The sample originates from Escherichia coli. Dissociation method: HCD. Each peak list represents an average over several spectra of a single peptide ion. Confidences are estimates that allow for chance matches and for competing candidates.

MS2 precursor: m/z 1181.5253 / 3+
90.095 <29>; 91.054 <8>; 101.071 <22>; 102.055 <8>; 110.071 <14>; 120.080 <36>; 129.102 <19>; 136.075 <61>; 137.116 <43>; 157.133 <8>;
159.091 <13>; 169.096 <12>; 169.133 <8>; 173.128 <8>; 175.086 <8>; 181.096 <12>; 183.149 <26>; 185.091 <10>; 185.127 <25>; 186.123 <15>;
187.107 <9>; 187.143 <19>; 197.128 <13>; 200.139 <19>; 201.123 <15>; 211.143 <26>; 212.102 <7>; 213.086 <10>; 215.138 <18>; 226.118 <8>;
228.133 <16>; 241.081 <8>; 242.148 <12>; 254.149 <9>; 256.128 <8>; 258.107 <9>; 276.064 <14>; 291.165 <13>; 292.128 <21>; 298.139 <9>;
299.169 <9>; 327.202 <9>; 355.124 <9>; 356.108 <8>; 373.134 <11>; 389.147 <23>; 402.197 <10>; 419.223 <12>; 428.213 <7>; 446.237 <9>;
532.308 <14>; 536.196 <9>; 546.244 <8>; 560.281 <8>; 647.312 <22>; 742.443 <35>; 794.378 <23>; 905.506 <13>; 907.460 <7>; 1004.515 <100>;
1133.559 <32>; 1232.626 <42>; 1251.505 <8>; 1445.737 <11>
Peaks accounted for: 101.071: immonium Q; 102.055: immonium E; 120.080: immonium F; 136.075: immonium Y
Interpretation: MK[+58.0055]YDTSELC[+58.0055]DIYQEDVNVVEPLFSNFGGR[+58.0055] [0.60]; or something unlisted [0.40]